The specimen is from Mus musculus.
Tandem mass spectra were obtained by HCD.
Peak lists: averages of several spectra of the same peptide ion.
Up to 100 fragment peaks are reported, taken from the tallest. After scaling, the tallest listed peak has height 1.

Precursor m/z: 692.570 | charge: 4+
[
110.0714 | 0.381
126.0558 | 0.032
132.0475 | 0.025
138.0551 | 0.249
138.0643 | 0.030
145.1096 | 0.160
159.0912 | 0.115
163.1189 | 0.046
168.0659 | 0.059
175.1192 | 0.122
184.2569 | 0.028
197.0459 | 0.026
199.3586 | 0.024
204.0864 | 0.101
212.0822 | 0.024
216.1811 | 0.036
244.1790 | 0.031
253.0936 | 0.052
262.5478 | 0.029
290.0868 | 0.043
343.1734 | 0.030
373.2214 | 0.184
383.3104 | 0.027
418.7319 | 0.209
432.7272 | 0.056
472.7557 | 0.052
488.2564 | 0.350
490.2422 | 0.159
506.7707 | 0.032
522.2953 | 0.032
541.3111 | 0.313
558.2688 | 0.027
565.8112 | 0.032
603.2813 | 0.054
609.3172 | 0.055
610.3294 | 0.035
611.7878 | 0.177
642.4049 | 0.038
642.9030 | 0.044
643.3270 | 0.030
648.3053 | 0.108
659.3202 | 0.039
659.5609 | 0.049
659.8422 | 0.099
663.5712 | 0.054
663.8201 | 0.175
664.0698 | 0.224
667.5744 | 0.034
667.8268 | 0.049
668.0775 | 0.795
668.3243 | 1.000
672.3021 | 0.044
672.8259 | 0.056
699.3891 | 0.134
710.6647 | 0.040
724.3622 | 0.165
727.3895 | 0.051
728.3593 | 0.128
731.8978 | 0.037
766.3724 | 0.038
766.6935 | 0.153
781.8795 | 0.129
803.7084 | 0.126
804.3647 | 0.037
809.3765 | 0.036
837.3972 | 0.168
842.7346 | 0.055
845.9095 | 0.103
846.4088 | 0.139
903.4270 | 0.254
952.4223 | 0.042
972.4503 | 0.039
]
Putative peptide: (+144.10)-VEPAWHDQDETSSVK(+144.10)S(+79.97)DGAGGAR
Match confidence: almost certain, 98%
Modified residues: an iTRAQ 4-plex tag on the N-terminus, an iTRAQ 4-plex tag on K15 and phosphorylation on S16; Calculated monoisotopic mass: 2766.2490 Da; Intensity explained: 66%; Protein: La-related protein 1 (Larp1, Q6ZQ58)
Marked peaks:
110.0714: Imm-H
145.1096: cleaved tag
159.0912: Imm-W
175.1192: y1
216.1811: a1
244.1790: b1
253.0936: internal HD
343.1734: y4-NH3
373.2214: b2
432.7272: b6^2
472.7557: y9-H3PO4^2
488.2564: y6
490.2422: b7^2
522.2953: y10-H3PO4^2
541.3111: b4
565.8112: y11-H3PO4^2
603.2813: y7
609.3172: y12-H3PO4^2
611.7878: b9^2
659.8422: y13-H3PO4^2
668.0775: precursor-H3PO4^4
668.3243: precursor-H3PO4^4 isotope
672.3021: y8-H3PO4
699.3891: a5
724.3622: y14-H3PO4^2
727.3895: b5
781.8795: y15-H3PO4^2
845.9095: y16-H3PO4^2
846.4088: y16-H3PO4^2 isotope
903.4270: y17-H3PO4^2
952.4223: y17^2